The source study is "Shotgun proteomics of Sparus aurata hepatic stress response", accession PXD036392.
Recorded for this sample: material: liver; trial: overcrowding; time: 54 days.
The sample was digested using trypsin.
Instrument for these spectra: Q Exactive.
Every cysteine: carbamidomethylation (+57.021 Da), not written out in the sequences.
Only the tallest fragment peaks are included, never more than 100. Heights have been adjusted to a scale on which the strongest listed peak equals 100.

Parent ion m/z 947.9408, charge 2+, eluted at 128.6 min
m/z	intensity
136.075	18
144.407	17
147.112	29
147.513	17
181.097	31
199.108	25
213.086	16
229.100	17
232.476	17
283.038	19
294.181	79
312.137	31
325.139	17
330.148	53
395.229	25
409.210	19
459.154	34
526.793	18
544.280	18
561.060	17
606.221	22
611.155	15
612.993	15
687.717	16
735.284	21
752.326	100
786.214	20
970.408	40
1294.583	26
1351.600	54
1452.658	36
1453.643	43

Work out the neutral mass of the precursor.
Taking the proton mass 1.00728 off the m/z and then multiplying by 2 gives 1893.867 Da.

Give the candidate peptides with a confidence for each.
* MPTITGPNISMPDMDFK (99%)

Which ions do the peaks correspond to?
752.326 (y6) | 294.181 (y2) | 1351.600 (y12) | 330.148 (b3) | 970.408 (y8) | 1452.658 (y13) | 459.154 (int PDMD) | 181.097 (int PT-H2O) | 312.137 (b3-H2O) | 147.112 (y1) | 1294.583 (y11) | 199.108 (int PT) | 606.221 (int PDMDF) | 409.210 (y3) | 544.280 (b5) | 229.100 (b2) | 213.086 (int PD)

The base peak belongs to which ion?
The m/z 752.326 peak is y6, meaning the last 6 residues (PDMDFK), charge 1+.

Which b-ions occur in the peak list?
b2, b3 and b5.

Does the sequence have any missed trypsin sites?
Missed cleavages: none.